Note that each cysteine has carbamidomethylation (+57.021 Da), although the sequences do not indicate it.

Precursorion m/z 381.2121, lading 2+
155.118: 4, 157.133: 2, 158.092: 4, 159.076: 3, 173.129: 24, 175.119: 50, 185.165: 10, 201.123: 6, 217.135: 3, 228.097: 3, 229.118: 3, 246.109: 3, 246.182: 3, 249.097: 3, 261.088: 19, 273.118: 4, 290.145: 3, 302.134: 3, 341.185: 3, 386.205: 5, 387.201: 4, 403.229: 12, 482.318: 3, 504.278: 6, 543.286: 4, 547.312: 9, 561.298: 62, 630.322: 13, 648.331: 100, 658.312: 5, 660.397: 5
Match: LSGTLDR, 0.99
Calculated mass: 760.4079 Da; Share of listed intensity explained: 81%; Cleavages seen: 6 of 6; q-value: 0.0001; From protein: Large ribosomal subunit assembly factor BipA (typA, Q9HU67); Location: 28-34; Residues whose order the peaks leave open: none
Identified fragments:
155.118: 4 [n/a], 157.133: 2 [n/a], 158.092: 4 [y(1)-NH3], 159.076: 3 [GT internal], 173.129: 24 [a(2)], 175.119: 50 [y(1)], 185.165: 10 [n/a], 201.123: 6 [b(2)], 217.135: 3 [n/a], 228.097: 3 [SGT-H2O internal], 229.118: 3 [LD internal], 246.109: 3 [SGT internal], 246.182: 3 [n/a], 249.097: 3 [n/a], 261.088: 19 [n/a], 273.118: 4 [y(2)-NH3], 290.145: 3 [y(2)], 302.134: 3 [n/a], 341.185: 3 [b(4)-H2O], 386.205: 5 [y(3)-NH3], 387.201: 4 [n/a], 403.229: 12 [y(3)], 482.318: 3 [n/a], 504.278: 6 [y(4)], 543.286: 4 [y(5)-H2O], 547.312: 9 [n/a], 561.298: 62 [y(5)], 630.322: 13 [y(6)-H2O], 648.331: 100 [y(6)], 658.312: 5 [n/a], 660.397: 5 [n/a]

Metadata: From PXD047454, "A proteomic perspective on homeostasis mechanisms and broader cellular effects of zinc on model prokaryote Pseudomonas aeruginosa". Organism(s): Pseudomonas aeruginosa PAO1. Conditions of this sample: material: cells; medium: M9 minimal medium; time: 16 h (mid-log phase). The digestion used trypsin. MS used: Q Exactive.